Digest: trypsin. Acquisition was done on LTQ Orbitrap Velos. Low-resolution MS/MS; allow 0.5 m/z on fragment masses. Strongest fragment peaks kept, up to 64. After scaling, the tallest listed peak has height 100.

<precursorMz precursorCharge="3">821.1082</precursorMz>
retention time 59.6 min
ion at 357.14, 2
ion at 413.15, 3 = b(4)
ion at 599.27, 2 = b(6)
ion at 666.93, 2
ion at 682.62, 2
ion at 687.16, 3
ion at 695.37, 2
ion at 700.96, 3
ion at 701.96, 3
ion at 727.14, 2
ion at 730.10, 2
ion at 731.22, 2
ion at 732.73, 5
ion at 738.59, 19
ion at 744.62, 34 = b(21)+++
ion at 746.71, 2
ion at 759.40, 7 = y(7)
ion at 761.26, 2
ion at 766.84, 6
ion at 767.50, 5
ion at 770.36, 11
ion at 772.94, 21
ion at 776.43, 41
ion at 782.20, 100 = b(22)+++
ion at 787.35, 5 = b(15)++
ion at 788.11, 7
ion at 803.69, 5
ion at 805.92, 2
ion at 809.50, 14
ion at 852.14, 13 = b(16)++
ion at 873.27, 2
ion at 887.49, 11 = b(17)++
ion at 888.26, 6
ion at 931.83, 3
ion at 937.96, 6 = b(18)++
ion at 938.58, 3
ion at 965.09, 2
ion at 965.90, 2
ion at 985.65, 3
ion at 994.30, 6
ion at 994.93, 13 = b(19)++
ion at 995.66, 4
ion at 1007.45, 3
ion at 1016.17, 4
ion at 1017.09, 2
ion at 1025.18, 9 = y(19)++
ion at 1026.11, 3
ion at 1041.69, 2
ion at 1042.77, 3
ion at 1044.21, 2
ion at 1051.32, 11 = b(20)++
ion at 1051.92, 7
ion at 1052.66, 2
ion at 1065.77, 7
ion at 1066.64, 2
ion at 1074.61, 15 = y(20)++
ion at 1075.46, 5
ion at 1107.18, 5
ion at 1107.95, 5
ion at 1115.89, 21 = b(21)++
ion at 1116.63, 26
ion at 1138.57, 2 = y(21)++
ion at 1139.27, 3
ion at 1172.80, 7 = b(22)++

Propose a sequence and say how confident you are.
GQKVGEFSGANKEKLEATINELV
Confidence in the match: 99%

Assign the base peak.
You are looking at b(22)+++ at m/z 782.20, which corresponds to the first 22 residues (GQKVGEFSGANKEKLEATINEL), charge 3+.